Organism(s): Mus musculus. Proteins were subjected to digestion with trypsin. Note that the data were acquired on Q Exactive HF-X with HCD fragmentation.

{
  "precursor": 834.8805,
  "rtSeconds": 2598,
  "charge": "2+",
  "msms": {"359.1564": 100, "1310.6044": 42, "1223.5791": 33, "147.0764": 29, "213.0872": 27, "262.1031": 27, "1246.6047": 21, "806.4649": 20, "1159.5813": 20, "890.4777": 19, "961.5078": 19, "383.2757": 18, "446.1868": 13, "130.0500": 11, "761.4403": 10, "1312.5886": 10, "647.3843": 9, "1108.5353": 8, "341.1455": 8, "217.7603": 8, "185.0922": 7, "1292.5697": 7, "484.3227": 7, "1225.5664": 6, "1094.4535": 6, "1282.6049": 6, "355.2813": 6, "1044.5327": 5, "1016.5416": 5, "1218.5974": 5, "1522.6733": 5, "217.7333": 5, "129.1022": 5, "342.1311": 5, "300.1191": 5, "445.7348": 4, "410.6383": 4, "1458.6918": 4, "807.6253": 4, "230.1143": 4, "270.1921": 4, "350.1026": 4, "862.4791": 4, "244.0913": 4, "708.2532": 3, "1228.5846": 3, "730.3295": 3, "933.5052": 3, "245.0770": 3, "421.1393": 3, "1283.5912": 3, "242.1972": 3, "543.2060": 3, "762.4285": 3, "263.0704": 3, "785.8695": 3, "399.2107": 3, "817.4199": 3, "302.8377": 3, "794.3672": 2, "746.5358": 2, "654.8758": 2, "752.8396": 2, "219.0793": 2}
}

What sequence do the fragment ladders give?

At charge 2+, a precursor m/z of 834.8805 gives a neutral mass of 1667.746 Da.

Stepping through the y ions from the C-terminus, beginning from water plus a proton (19.018):
y1 147.0764: +128.0586 = Q
y2 262.1031: +115.0267 = D
y3 359.1564: +97.0533 = P
y4 446.1868: +87.0304 = S
y6 708.2532: +262.0664 = maybe D + M(+15.99), or M + M; order not shown
Between the last y ion and the whole peptide (MH+): 960.50 = an unresolved gap

Beginning at a proton (1.007), read the b ions from the N-terminus:
b2 270.1921: +269.1848 = maybe L/I + R; order not shown
b3 383.2757: +113.0836 = L/I
b4 484.3227: +101.0470 = T
b5 647.3843: +163.0616 = Y
b7 890.4777: +243.0934 = maybe D + Q, or E + N, or G + W; order not shown
b8 961.5078: +71.0301 = A
b9 1108.5353: +147.0275 = M(+15.99)
b10 1223.5791: +115.0438 = D
b11 1310.6044: +87.0253 = S
b13 1522.6733: +212.0689 = maybe D + P; order not shown
From the last b ion to the whole peptide (MH+, less water): 128.07 = Q

The steps fix [gap 269.1848]LTY[gap 243.0934]AM[Oxidation]DSPDQ, where a mass stands for residues that they leave open. Leu and Ile weigh the same, so both are written L.

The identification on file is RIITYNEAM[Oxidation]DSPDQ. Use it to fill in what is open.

269.1848 Da is RI, whose residues add up to 269.185.
243.0934 Da is NE, whose residues add up to 243.086.
Calculated mass 1667.746 Da; observed 1667.746 Da.

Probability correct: 99%
Interpreted peaks:
359.1564 → y3
1310.6044 → b11
1223.5791 → b10
147.0764 → y1
213.0872 → PD internal
262.1031 → y2
1246.6047 → b11-CH4SO
890.4777 → b7
961.5078 → b8
383.2757 → b3
446.1868 → y4
130.0500 → y1-NH3
647.3843 → b5
1108.5353 → b9
341.1455 → y3-H2O
185.0922 → SP internal
484.3227 → b4
1282.6049 → a11
355.2813 → a3
1522.6733 → b13
342.1311 → y3-NH3
300.1191 → DSP internal
445.7348 → b7++
1458.6918 → b13-CH4SO
270.1921 → b2
350.1026 → M[Oxidation]DS internal
862.4791 → a7
244.0913 → y2-H2O
708.2532 → y6
245.0770 → y2-NH3
421.1393 → AM[Oxidation]DS internal
242.1972 → a2
543.2060 → y5-H2O
263.0704 → M[Oxidation]D internal
752.8396 → b13-H2O++
219.0793 → AM[Oxidation] internal